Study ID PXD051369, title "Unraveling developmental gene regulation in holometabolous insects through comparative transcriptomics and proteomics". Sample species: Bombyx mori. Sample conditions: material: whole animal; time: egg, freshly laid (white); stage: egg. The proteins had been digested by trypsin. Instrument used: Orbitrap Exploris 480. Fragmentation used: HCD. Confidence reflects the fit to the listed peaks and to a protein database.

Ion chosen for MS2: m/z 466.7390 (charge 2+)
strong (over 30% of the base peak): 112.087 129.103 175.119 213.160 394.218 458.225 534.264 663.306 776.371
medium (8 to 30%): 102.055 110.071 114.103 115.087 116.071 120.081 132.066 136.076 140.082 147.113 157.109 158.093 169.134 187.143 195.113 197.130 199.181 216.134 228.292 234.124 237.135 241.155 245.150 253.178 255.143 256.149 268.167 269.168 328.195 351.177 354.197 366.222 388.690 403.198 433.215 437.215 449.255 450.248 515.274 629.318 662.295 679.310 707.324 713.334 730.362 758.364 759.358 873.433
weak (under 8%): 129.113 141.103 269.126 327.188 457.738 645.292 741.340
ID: RPNFNER, 0.99
Molecular formula: C39H61N15O12
Monoisotopic mass: 931.4624 Da
Error: +1.1 ppm
Matched intensity: 38%
From protein: Vasa intronic protein (101741313, H9JB09)
Location: 132-138
Taxon: Bombyx mori
Observed mass: 931.463 Da
Fragment ions: 102.055 -> imm. E, 112.087 -> imm. R-NH3, 120.081 -> imm. F, 129.113 -> a1, 157.109 -> y1-H2O, 158.093 -> y1-NH3, 175.119 -> y1, 237.135 -> b2-NH3, 351.177 -> b3-NH3, 388.690 -> y6^2, 457.738 -> prec-H2O^2, 458.225 -> prec-NH3^2, 515.274 -> b4, 629.318 -> b5, 662.295 -> y5-NH3, 679.310 -> y5, 730.362 -> a6, 741.340 -> b6-NH3, 758.364 -> b6, 776.371 -> y6